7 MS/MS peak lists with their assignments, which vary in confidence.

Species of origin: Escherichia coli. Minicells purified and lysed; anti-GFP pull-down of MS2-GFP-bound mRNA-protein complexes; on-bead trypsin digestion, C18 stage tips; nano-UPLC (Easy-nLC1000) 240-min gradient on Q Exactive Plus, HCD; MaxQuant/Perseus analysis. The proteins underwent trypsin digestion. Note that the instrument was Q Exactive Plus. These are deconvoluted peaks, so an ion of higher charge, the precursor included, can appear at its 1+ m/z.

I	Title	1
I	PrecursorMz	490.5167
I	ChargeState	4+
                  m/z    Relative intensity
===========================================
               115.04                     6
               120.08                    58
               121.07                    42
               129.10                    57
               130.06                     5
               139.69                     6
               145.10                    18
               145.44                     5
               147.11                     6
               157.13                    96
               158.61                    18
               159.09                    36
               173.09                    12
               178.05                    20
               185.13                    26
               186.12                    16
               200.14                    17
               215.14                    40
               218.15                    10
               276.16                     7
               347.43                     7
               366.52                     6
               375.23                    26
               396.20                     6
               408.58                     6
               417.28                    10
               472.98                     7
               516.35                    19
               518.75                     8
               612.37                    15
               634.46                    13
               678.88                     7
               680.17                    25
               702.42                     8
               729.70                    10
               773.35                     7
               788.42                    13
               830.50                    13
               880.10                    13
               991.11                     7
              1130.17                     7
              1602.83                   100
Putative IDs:
1) AIATPDRAAFDQWVAKAK, 0.90
PTMs: none
Calculated monoisotopic mass: 1958.0374 Da
Mass error: +0.2 ppm
Source protein: Cytochrome bo(3) ubiquinol oxidase subunit 2 (cyoA, P0ABJ1)
Taxon: Escherichia coli
Peak annotations:
| m/z | ion |
|---|---|
| 1602.83 | y14 |
| 157.13 | a2 |
| 120.08 | immonium F |
| 129.10 | y1-H2O |
| 159.09 | immonium W |
| 185.13 | b2 |
| 516.35 | y5 |
| 145.10 | internal AT-CO |
| 200.14 | y2-H2O |
| 830.50 | y7 |
| 173.09 | internal AT |
| 417.28 | y4 |
| 218.15 | y2 |
| 702.42 | y6 |
| 147.11 | y1 |

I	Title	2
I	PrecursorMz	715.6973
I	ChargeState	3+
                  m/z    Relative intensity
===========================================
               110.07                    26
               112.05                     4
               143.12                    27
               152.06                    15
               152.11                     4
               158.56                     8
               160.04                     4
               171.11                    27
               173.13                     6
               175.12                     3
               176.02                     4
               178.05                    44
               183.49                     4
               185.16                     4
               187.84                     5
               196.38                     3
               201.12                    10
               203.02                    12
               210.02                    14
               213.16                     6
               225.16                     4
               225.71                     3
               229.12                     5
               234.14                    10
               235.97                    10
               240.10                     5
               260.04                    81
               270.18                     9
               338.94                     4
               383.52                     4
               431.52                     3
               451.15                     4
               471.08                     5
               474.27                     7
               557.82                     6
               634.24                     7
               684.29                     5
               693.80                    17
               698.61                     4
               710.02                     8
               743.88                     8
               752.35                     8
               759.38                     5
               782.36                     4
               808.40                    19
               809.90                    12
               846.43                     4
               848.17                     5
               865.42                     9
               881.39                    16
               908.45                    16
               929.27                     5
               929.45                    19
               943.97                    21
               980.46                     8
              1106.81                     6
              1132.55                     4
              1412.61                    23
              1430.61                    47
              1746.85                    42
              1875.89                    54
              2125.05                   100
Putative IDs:
1) GLVEQTNASLLNENANKDSK, 0.90
PTMs: none
Calculated monoisotopic mass: 2144.0709 Da
Mass error: -0.4 ppm
Source protein: Anaerobic ribonucleoside-triphosphate reductase (nrdD, P28903)
Taxon: Escherichia coli
Peak annotations:
| m/z | ion |
|---|---|
| 1875.89 | y17 |
| 1746.85 | y16 |
| 171.11 | b2 |
| 143.12 | a2 |
| 929.45 | y17-H2O(2+) |
| 809.90 | y15(2+) |
| 234.14 | y2 |
| 270.18 | b3 |
| 865.42 | y16-NH3(2+) |
| 710.02 | precursor-NH3(3+) |
| 759.38 | y14(2+) |
| 1132.55 | y10 |

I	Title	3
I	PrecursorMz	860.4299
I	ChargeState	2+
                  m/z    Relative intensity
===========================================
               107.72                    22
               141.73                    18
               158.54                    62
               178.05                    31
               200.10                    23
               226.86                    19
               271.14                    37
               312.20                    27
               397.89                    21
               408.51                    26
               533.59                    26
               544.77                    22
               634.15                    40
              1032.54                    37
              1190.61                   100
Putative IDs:
1) AQAC[+57.0215]VSAGNTGALMGLAK, 0.60
Peak annotations:
| m/z | ion |
|---|---|
| 1190.61 | y13 |
| 1032.54 | y11 |
| 271.14 | b3 |
| 200.10 | b2 |

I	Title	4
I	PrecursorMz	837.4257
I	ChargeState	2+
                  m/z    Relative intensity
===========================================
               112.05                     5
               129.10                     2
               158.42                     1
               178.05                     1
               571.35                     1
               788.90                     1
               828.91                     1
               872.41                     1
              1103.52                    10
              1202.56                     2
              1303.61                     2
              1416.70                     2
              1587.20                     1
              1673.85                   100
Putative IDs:
1) KELTEPQISEGTWR, 0.60
Peak annotations:
| m/z | ion |
|---|---|
| 1673.85 | precursor |
| 1416.70 | y12 |
| 1303.61 | y11 |
| 1202.56 | y10 |
| 828.91 | precursor-NH3(2+) |

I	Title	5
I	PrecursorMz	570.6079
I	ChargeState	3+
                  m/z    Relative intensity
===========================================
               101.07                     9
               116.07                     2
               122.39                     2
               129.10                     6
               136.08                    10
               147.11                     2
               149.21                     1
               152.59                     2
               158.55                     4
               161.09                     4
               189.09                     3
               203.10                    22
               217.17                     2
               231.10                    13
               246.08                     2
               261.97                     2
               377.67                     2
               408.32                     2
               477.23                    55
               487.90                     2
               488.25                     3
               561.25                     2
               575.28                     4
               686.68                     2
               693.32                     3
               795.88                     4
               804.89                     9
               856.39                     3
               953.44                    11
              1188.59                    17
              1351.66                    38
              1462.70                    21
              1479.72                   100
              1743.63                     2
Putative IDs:
1) TEQYSREQIEEAAR, 0.90
PTMs: none
Calculated monoisotopic mass: 1708.8016 Da
Mass error: +0.1 ppm
Source protein: ATP-dependent lipid A-core flippase (msbA, P60753)
Taxon: Escherichia coli
Peak annotations:
| m/z | ion |
|---|---|
| 1479.72 | y12 |
| 1351.66 | y11 |
| 203.10 | a2 |
| 1462.70 | y12-NH3 |
| 1188.59 | y10 |
| 231.10 | b2 |
| 136.08 | immonium Y |
| 101.07 | immonium Q |
| 804.89 | y13(2+) |
| 575.28 | y5 |
| 795.88 | y13-H2O(2+) |

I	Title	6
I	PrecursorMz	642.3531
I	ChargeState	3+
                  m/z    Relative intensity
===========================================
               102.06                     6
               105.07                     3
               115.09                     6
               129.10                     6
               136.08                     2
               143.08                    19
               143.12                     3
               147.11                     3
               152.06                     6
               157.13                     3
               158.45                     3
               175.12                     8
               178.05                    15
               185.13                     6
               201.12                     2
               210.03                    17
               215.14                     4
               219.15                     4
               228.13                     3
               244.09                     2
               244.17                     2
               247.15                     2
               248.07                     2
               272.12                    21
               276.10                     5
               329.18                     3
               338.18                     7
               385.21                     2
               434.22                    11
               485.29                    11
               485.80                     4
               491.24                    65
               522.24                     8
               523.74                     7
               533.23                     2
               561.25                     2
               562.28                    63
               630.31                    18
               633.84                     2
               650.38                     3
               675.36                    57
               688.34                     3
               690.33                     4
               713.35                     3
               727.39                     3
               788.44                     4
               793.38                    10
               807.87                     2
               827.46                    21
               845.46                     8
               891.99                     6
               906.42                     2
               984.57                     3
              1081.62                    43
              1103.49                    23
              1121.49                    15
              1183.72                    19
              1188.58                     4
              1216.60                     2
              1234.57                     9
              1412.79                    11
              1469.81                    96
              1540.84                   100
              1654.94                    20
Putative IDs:
1) AAELAGNDTIPVEITRVR, 0.90
PTMs: none
Calculated monoisotopic mass: 1924.0378 Da
Mass error: -0.2 ppm
Source protein: Protein HemY (hemY, P0ACB9)
Taxon: Escherichia coli
Peak annotations:
| m/z | ion |
|---|---|
| 1540.84 | y14 |
| 1469.81 | y13 |
| 272.12 | b3 |
| 827.46 | y15(2+) |
| 1183.72 | y10 |
| 143.08 | b2 |
| 485.29 | y8(2+) |
| 1412.79 | y12 |
| 175.12 | y1 |
| 891.99 | y16(2+) |
| 115.09 | a2 |
| 102.06 | immonium E |
| 385.21 | b4 |

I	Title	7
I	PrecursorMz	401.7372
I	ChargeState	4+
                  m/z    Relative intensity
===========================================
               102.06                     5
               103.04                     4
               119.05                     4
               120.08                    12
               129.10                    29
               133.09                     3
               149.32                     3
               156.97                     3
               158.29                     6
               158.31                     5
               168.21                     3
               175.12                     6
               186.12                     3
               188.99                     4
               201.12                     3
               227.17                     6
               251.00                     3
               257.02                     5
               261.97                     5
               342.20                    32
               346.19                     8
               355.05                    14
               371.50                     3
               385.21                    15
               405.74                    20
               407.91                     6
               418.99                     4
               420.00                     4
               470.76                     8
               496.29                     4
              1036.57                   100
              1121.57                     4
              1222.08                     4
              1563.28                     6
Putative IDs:
1) ILDIIPETLHQRR, 0.90
PTMs: none
Calculated monoisotopic mass: 1602.9206 Da
Mass error: -0.5 ppm
Source protein: Fructose-1,6-bisphosphatase class 1 (fbp, Q8XCF0)
Taxon: Escherichia coli
Peak annotations:
| m/z | ion |
|---|---|
| 1036.57 | y8 |
| 342.20 | b3 |
| 405.74 | y6(2+) |
| 346.19 | y8(3+) |
| 175.12 | y1 |
| 227.17 | b2 |
| 102.06 | immonium E |